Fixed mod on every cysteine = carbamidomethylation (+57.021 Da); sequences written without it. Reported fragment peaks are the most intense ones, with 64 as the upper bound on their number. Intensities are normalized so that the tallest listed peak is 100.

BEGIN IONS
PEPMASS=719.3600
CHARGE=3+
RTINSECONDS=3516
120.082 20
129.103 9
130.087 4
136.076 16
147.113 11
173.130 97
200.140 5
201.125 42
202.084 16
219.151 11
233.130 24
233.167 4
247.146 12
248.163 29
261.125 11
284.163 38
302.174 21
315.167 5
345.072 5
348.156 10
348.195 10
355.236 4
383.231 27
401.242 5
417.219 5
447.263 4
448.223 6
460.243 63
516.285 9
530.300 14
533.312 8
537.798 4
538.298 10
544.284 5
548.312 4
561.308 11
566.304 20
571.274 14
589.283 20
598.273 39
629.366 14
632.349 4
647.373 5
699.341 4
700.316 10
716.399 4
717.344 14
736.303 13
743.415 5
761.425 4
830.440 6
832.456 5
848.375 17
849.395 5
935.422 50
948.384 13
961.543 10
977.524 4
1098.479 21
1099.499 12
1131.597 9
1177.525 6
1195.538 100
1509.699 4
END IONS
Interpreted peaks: y1 (147.113); y2 (248.163); y4 (460.243); y5 (589.283); y6 (717.344); y8 (935.422); y9 (1098.479); y10 (1195.538); y10 2+ (598.273); y13 (1509.699); b2 (201.125); b3 (302.174); b4 (401.242); b5 (548.312); b9 (961.543); y1-H2O (129.103); y1-NH3 (130.087); y5-H2O (571.274); y6-H2O (699.341); y6-NH3 (700.316); y10-H2O (1177.525); b3-H2O (284.163); b4-H2O (383.231); b5-H2O (530.300); b6-H2O (629.366); b7-H2O (716.399); b8-H2O (830.440); a2 (173.130); internal-SN (202.084); internal-VF-CO (219.151); internal-PY-CO (233.130); internal-VF (247.146); internal-PY (261.125); internal-SNL (315.167); internal-PYS (348.156); internal-TVF (348.195); internal-TVFV (447.263); internal-FVSN (448.223); internal-PYSMQE (736.303); imm F (120.082); imm Y (136.076)
Top hit: SITVFVSNLPYSMQEPDTK
Confidence: 99%
Backbone bonds with an ion: 13 of 18
From protein: Spliceosome associated factor 3, U4/U6 recycling protein (SART3, Q15020)
Location: 703-721
Protein's organism: Homo sapiens
Order not shown by the fragments: S1-I2, S7-L9, S12-M13, P16-D17

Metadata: Sample source (organism): Homo sapiens. Method used for fragmentation: HCD.